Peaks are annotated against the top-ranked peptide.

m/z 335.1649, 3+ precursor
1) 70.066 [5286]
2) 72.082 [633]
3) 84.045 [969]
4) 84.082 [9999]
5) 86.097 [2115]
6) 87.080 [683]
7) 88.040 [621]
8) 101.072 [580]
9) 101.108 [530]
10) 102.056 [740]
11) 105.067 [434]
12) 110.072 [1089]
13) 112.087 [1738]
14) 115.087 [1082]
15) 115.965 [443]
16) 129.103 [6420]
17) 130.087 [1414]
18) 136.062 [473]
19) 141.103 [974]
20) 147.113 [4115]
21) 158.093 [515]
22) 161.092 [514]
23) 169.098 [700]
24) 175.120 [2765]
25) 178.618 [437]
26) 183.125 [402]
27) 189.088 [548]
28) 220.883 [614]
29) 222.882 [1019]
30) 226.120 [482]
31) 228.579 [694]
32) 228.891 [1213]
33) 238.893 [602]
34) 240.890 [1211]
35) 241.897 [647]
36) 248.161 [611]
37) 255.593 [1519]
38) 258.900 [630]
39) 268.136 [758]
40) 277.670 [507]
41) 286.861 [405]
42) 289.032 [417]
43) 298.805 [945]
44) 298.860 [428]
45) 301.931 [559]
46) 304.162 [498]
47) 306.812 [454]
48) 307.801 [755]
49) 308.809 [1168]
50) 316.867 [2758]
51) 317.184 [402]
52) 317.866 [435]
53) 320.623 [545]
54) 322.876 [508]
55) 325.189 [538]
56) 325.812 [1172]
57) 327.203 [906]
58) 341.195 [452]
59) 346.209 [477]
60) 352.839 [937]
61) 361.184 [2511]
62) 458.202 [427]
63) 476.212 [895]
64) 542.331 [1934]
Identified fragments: immonium P 70.066, immonium E-H2O 84.045, immonium K-NH3 84.082, immonium D 88.040, immonium K 101.108, immonium E 102.056, immonium R-NH3 112.087, y1-NH3 158.093, y1 175.120, y2 304.162, y3 361.184, y4-H2O 458.202, y4 476.212
Best match: SKPAGSDGER [probable]
Elemental formula: C39H66N14O17
Mass error: -0.2 ppm
Share of listed intensity explained: 36%
From protein: Heterogeneous nuclear ribonucleoprotein U-like protein 2 (HNRNPUL2, Q1KMD3)
Precursor neutral mass: 1002.473 Da
Residues the ladder does not order: S1-S6

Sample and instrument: organism=Homo sapiens. Experimental condition: time: 7 h; method: label-free. Protease for the digest: trypsin. MS2 fragmentation method: HCD.